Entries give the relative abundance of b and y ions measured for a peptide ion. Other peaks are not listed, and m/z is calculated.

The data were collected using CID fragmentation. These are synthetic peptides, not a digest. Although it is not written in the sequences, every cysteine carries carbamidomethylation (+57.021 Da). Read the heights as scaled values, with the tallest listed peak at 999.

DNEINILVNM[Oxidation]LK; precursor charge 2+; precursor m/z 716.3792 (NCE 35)
  230.08/54 (b2)
  260.20/35 (y2)
  359.12/223 (b3)
  367.22/3 (y6^2)
  407.23/117 (y3)
  423.76/2 (y7^2)
  472.20/201 (b4)
  480.78/2 (y8^2)
  521.28/919 (y4)
  537.32/10 (y9^2)
  586.25/98 (b5)
  601.84/46 (y10^2)
  620.34/587 (y5)
  658.87/19 (y11^2)
  699.33/613 (b6)
  733.43/999 (y6)
  812.41/190 (b7)
  846.51/250 (y7)
  911.48/450 (b8)
  960.55/802 (y8)
  1025.53/50 (b9)
  1073.64/218 (y9)
  1172.56/72 (b10)
  1202.68/51 (y10)
  1285.65/165 (b11)

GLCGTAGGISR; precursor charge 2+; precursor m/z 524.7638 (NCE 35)
  171.11/25 (b2)
  175.12/17 (y1)
  245.14/8 (y5^2)
  262.15/106 (y2)
  331.14/163 (b3)
  331.19/163 (y7^2)
  375.24/27 (y3)
  388.16/26 (b4)
  432.26/90 (y4)
  439.71/999 (y9^2)
  489.21/474 (b5)
  489.28/474 (y5)
  496.25/19 (y10^2)
  560.25/324 (b6)
  560.32/324 (y6)
  617.27/41 (b7)
  661.36/104 (y7)
  674.29/15 (b8)
  718.38/422 (y8)
  787.38/72 (b9)
  874.41/28 (b10)
  878.41/101 (y9)

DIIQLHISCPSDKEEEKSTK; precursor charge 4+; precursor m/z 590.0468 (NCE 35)
  198.11/5 (y5^3)
  229.12/370 (b2)
  232.15/7 (y4^2)
  241.13/9 (y6^3)
  248.16/12 (y2)
  284.14/7 (y7^3)
  296.67/64 (y5^2)
  326.84/10 (y8^3)
  335.19/35 (y3)
  342.20/92 (b3)
  361.19/15 (y6^2)
  365.18/11 (y9^3)
  394.19/7 (y10^3)
  417.25/23 (b7^2)
  425.71/26 (y7^2)
  426.55/118 (y11^3)
  460.76/29 (b8^2)
  463.29/29 (y4)
  470.26/48 (b4)
  479.89/62 (y12^3)
  489.76/68 (y8^2)
  503.26/39 (b13^3)
  508.90/29 (y13^3)
  540.78/57 (b9^2)
  546.59/111 (y14^3)
  583.34/37 (b5)
  592.28/10 (y15^3)
  592.33/10 (y5)
  629.98/470 (y16^3)
  632.30/24 (b16^3)
  632.82/40 (b11^2)
  639.31/568 (y11^2)
  672.66/999 (y17^3)
  690.33/60 (b12^2)
  710.36/165 (y18^3)
  719.33/160 (y12^2)
  720.40/119 (b6)
  721.37/56 (y6)
  737.69/54 (b19^3)
  748.05/70 (y19^3)
  754.38/79 (b13^2)
  762.85/275 (y13^2)
  818.90/29 (b14^2)
  819.39/150 (y14^2)
  833.49/66 (b7)
  850.42/28 (y7)
  883.42/81 (b15^2)
  887.92/116 (y15^2)
  920.52/28 (b8)
  944.46/113 (y16^2)
  978.51/6 (y8)
  1008.49/5 (y17^2)
  1065.03/3 (y18^2)
  1080.55/10 (b9)
  1093.54/3 (y9)
  1121.57/2 (y19^2)
  1180.57/1 (y10)
  1264.64/1 (b11)
  1277.62/1 (y11)
  1379.66/1 (b12)
  1437.65/1 (y12)

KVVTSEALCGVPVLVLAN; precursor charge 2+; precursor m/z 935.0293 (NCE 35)
  317.18/49 (y3)
  327.24/12 (b3)
  416.25/30 (y4)
  428.29/10 (b4)
  494.76/20 (b9^2)
  515.32/8 (b5)
  523.27/28 (b10^2)
  529.33/46 (y5)
  572.81/4 (b11^2)
  621.33/11 (b12^2)
  628.40/7 (y6)
  644.36/30 (b6)
  670.87/29 (b13^2)
  715.40/66 (b7)
  725.46/680 (y7)
  727.41/156 (b14^2)
  776.94/238 (b15^2)
  824.52/109 (y8)
  828.48/224 (b8)
  833.48/229 (b16^2)
  869.00/345 (b17^2)
  881.55/117 (y9)
  988.51/185 (b9)
  1041.58/146 (y10)
  1045.53/36 (b10)
  1144.60/999 (b11)
  1154.66/43 (y11)
  1225.70/22 (y12)
  1241.66/4 (b12)
  1340.72/106 (b13)
  1354.74/5 (y13)
  1441.77/7 (y14)
  1453.81/65 (b14)
  1542.82/11 (y15)
  1552.88/140 (b15)
  1641.89/3 (y16)
  1665.96/7 (b16)
  1737.00/1 (b17)
  1740.96/1 (y17)

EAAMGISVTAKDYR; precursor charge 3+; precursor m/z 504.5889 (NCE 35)
  175.12/5 (y1)
  201.09/15 (b2)
  227.11/4 (y3^2)
  272.12/6 (b3)
  291.16/2 (y4^2)
  326.67/3 (y5^2)
  338.18/65 (y2)
  377.20/17 (y6^2)
  403.16/6 (b4)
  426.73/23 (y7^2)
  453.21/5 (y3)
  460.19/10 (b5)
  470.25/478 (y8^2)
  526.79/163 (y9^2)
  530.28/2 (b11^2)
  555.30/999 (y10^2)
  573.27/2 (b6)
  581.30/2 (y4)
  587.79/21 (b12^2)
  620.82/82 (y11^2)
  652.34/9 (y5)
  656.34/63 (y12^2)
  660.30/2 (b7)
  669.32/5 (b13^2)
  691.86/15 (y13^2)
  753.39/1 (y6)
  759.37/1 (b8)
  852.46/1 (y7)
  860.42/1 (b9)
  931.46/1 (b10)
  939.49/1 (y8)
  1052.57/1 (y9)
  1059.55/1 (b11)
  1109.59/1 (y10)
  1240.64/1 (y11)

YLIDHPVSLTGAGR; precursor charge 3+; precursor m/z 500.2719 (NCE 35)
  152.09/1 (y3^2)
  175.12/9 (y1)
  180.60/1 (y4^2)
  231.13/18 (y5^2)
  232.14/5 (y2)
  277.15/142 (b2)
  287.67/6 (y6^2)
  303.18/13 (y3)
  331.19/3 (y7^2)
  360.20/95 (y4)
  370.19/1 (b6^2)
  380.72/1 (y8^2)
  390.24/13 (b3)
  419.73/34 (b7^2)
  429.25/38 (y9^2)
  461.25/85 (y5)
  463.24/21 (b8^2)
  505.27/7 (b4)
  519.78/26 (b9^2)
  555.29/102 (y11^2)
  570.31/66 (b10^2)
  574.33/10 (y6)
  611.83/999 (y12^2)
  634.34/4 (b12^2)
  642.32/18 (b5)
  661.36/31 (y7)
  668.37/80 (y13^2)
  739.38/1 (b6)
  760.43/2 (y8)
  838.45/10 (b7)
  857.48/12 (y9)
  925.48/13 (b8)
  1038.56/10 (b9)
  1139.61/1 (b10)
  1196.63/1 (b11)

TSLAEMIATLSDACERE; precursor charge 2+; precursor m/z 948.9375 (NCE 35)
  302.17/10 (b3)
  304.16/21 (y2)
  373.21/5 (b4)
  433.20/65 (y3)
  490.21/4 (y8^2)
  502.25/30 (b5)
  576.25/37 (y10^2)
  593.23/160 (y4)
  633.29/42 (b6)
  664.27/160 (y5)
  698.32/39 (y12^2)
  746.38/92 (b7)
  779.30/329 (y6)
  798.36/39 (y14^2)
  817.41/97 (b8)
  854.90/32 (y15^2)
  866.33/999 (y7)
  875.41/788 (b16^2)
  898.41/80 (y16^2)
  918.46/272 (b9)
  979.41/171 (y8)
  1031.54/107 (b10)
  1080.46/245 (y9)
  1118.58/112 (b11)
  1151.50/241 (y10)
  1233.60/43 (b12)
  1264.58/65 (y11)
  1304.64/41 (b13)
  1395.62/54 (y12)
  1464.67/29 (b14)
  1524.67/18 (y13)
  1593.71/6 (b15)
  1595.70/40 (y14)
  1708.79/5 (y15)
  1749.81/3 (b16)